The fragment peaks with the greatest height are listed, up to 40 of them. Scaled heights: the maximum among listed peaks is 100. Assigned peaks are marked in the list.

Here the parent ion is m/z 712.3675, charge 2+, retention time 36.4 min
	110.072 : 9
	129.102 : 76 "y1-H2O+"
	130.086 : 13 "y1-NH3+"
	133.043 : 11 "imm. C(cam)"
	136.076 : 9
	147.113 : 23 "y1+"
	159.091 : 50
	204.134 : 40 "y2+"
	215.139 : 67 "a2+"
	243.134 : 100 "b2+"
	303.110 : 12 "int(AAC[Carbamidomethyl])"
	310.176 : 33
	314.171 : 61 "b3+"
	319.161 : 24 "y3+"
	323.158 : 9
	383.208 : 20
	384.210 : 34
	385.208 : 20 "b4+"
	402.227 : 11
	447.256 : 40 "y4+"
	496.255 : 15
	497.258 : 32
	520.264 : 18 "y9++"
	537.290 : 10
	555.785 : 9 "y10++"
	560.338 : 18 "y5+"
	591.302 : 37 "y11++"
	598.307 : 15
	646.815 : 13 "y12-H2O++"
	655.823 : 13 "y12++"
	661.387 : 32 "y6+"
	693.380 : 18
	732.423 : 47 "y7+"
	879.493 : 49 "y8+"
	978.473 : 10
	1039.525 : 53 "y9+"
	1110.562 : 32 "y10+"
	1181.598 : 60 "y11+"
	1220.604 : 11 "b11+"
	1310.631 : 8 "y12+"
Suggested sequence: IEAAC[Carbamidomethyl]FATIKDGK (secure, 99%)
Modified residues: carbamidomethylation on C5
Theoretical neutral mass: 1422.7177 Da
Explained intensity: 76%
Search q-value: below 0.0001
Protein: Isocitrate dehydrogenase [NAD] subunit alpha, mitochondrial (Idh3a, Q9D6R2)
Position in protein: 327-339
Organism: Mus musculus
Precursor neutral mass: 1422.720 Da
Order taken from the database: none

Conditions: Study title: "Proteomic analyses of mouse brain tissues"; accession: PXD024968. The sample derives from Mus musculus. Proteins were digested with trypsin. Run on Q Exactive HF, fragmented with HCD.